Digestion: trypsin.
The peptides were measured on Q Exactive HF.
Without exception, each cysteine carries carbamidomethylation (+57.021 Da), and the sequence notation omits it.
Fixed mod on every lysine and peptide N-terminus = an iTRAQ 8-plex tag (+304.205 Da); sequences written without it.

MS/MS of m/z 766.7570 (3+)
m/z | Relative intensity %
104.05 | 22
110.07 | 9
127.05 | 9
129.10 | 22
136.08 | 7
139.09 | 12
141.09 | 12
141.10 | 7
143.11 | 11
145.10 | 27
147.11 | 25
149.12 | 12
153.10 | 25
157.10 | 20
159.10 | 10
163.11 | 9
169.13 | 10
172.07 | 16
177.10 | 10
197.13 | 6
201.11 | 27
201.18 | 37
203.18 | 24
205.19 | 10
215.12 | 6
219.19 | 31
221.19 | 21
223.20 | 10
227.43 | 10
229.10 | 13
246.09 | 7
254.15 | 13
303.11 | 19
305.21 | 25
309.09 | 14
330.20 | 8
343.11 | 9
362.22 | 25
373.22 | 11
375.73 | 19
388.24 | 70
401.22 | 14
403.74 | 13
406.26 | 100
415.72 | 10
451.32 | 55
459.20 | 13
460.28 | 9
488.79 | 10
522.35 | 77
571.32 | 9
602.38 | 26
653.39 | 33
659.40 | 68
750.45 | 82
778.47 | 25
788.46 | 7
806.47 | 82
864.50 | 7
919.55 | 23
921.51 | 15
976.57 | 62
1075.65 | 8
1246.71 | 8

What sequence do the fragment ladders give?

The neutral mass is 2297.249 Da for the 3+ precursor at m/z 766.7570.

Beginning at water plus a proton (19.018), read the y ions from the C-terminus:
y1 451.32: +432.30 = K(+304.21)
y2 522.35: +71.03 = A
y3 653.39: +131.04 = M
y4 750.45: +97.06 = P
y5 864.50: +114.05 = N
y6 921.51: +57.01 = G
What remains between the final y ion and the whole peptide (MH+)? 1376.75 = an unread stretch

Stepping through the b ions from the N-terminus, beginning from a proton (1.007):
b1 406.26: +405.25 = T with the terminal +304.21
b3 602.38: +196.12 = a gap that fits P + V (order open)
b4 659.40: +57.02 = G
b5 806.47: +147.07 = F
b6 919.55: +113.08 = L/I
b7 976.57: +57.02 = G
b8 1075.65: +99.08 = V
b10 1246.71: +171.06 = a gap that fits G + N (order open)

Between the cleavages of b 1246.71 and y 921.51, by the precursor mass: 131.04 = M

These steps get as far as T(196.12 Da)GFLGV(171.06 Da)MGNPMAK, leaving the gaps open. Each L may be isoleucine.

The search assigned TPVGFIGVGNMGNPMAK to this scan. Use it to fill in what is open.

196.12 = PV (calculated 196.121)
171.06 = GN (calculated 171.064)
Calculated mass 2297.249 Da; observed 2297.249 Da.

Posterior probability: 99%
Peak labels: immonium M (104.05), int. VG-CO (129.10), int. VG (157.10), int. PV-CO (169.13), int. GN (172.07), int. PV (197.13), int. PM-CO (201.11), int. PM (229.10), int. NM (246.09), int. PVG (254.15), int. GNM (303.11), y4++ (375.73), b1 (406.26), y1 (451.32), y2 (522.35), int. PVGFIG (571.32), b3 (602.38), y3 (653.39), b4 (659.40), y4 (750.45), a5 (778.47), b5-H2O (788.46), b5 (806.47), y5 (864.50), b6 (919.55), y6 (921.51), b7 (976.57), b8 (1075.65), b10 (1246.71)